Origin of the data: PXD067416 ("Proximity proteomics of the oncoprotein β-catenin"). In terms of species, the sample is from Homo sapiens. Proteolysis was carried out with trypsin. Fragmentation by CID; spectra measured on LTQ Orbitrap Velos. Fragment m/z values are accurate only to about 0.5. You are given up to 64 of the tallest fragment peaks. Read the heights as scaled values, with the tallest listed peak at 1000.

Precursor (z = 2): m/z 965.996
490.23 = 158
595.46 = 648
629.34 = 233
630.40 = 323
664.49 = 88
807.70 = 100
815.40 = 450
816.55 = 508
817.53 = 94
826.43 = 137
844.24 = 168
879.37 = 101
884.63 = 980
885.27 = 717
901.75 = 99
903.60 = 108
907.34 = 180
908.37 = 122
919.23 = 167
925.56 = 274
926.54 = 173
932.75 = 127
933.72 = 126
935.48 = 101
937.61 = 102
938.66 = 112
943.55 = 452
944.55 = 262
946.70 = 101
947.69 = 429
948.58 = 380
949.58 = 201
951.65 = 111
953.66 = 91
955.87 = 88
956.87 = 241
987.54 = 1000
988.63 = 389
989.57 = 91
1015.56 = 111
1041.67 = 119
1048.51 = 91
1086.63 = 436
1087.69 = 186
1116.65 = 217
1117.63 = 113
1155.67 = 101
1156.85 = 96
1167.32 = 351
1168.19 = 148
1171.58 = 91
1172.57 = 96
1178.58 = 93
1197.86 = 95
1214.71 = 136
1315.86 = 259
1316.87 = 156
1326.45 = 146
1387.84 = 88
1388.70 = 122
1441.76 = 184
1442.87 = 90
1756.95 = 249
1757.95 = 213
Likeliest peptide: GIEILTDMSRPVELSDR
Assignment confidence: 85%
Mods: none; Calculated monoisotopic mass: 1929.9830 Da; Intensity explained: 25%; Bonds covered: 6 of 16; Observed mass: 1929.977 Da; Order not shown by the fragments: I2-E3, I4-D7, M8-R10, P11-E13, L14-D16
Matched peaks:
490.23,y4
595.46,y10²⁺
815.40,y7
816.55,y14²⁺
937.61,y16²⁺
956.87,precursor-H2O²⁺
1041.67,y9-NH3
1116.65,b10
1117.63,b10 iso1
1171.58,y10-H2O
1172.57,y10-NH3
1388.70,y12-NH3
1441.76,b13
1442.87,b13 iso1
1756.95,b16
1757.95,b16 iso1